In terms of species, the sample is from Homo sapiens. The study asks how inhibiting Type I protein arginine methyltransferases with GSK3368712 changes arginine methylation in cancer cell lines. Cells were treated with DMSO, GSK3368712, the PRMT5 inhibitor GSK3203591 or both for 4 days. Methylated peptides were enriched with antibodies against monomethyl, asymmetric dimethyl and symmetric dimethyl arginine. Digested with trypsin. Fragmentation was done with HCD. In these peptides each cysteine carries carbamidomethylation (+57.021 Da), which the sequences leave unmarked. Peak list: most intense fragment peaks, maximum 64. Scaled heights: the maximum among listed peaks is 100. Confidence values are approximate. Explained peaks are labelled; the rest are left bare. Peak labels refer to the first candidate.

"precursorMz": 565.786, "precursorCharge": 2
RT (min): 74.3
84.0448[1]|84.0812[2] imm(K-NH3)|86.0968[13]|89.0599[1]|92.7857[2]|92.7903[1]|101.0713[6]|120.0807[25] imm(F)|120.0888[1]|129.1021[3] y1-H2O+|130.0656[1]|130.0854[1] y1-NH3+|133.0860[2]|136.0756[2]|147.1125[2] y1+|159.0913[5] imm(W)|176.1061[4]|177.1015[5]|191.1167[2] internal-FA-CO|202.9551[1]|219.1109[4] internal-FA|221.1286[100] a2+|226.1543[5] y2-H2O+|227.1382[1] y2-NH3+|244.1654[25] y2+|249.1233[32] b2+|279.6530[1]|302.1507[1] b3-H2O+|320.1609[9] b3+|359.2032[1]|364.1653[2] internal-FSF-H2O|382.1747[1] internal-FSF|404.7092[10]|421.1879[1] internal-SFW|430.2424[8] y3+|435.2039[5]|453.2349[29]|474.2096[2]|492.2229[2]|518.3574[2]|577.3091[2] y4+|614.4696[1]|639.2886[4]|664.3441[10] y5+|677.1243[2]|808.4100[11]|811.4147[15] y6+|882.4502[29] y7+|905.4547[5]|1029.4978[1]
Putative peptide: TFAFSFWPK, probability 0.99
Calculated monoisotopic mass: 1129.5597 Da
Backbone bonds with an ion: 7 of 8
From protein: Chromodomain-helicase-DNA-binding protein 7 (CHD7, Q9P2D1)
Species: Homo sapiens
Measured neutral mass: 1129.557 Da